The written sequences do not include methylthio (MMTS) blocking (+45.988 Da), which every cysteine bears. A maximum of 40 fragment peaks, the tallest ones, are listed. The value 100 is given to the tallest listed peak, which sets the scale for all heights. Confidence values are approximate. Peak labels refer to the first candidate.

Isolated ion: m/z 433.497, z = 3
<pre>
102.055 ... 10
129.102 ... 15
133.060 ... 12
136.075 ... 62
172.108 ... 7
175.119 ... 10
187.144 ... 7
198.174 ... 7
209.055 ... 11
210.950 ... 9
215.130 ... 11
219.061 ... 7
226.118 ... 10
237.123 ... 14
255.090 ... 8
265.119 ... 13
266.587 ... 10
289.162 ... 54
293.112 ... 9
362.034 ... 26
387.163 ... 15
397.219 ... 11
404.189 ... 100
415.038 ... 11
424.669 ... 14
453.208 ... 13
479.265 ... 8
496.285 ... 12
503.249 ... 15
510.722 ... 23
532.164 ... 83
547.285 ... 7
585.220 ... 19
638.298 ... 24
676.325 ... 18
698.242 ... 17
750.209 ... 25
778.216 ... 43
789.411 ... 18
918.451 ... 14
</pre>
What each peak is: 175.119 [y1], 289.162 [y3], 404.189 [y4], 453.208 [y8^2], 510.722 [y9^2], 585.220 [y10^2], 387.163 [y4-NH3], 532.164 [b4-H2O], 266.587 [b4-H2O^2], 778.216 [b6-H2O], 102.055 [a1]
Shortlist:
1. ECDRPCVN[Deamidated]GGR, 99%
Elemental formula: C47H79N17O18S4
Species: Homo sapiens

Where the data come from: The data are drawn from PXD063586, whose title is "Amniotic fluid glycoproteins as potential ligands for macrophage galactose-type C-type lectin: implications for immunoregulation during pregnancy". Species sampled: Homo sapiens. Sample details: material: amniotic fluid. Digested with trypsin. Mass spectrometer used: Orbitrap Exploris 480.